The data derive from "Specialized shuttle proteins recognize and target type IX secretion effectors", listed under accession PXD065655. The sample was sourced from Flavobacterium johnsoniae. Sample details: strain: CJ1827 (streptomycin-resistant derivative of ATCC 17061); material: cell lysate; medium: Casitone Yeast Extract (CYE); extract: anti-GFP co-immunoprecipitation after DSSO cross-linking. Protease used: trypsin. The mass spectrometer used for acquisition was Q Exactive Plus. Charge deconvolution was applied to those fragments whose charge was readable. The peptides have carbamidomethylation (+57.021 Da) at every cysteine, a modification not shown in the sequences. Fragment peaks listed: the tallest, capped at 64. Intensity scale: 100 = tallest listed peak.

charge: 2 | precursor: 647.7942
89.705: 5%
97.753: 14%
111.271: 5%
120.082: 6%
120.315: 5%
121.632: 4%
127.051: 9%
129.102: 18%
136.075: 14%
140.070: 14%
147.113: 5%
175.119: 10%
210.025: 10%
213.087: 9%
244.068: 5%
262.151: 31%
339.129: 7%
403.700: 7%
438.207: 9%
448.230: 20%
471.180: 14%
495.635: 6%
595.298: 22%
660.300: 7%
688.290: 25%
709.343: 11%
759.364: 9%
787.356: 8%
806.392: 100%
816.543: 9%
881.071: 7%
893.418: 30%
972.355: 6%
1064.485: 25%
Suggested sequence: ETGNSPNFWSR
Estimated probability: 99%
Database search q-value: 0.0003 | Measured neutral mass: 1293.574 Da | Order not shown by the fragments: E1-T2, G3-N4
Peak identities: 175.12 [y1] | 262.15 [y2] | 448.23 [y3] | 595.30 [y4] | 709.34 [y5] | 806.39 [y6] | 403.70 [y6^2+] | 893.42 [y7] | 1064.49 [y9] | 438.21 [y7-H2O^2+] | 213.09 [b2-H2O] | 471.18 [b5-H2O] | 120.08 [immonium F]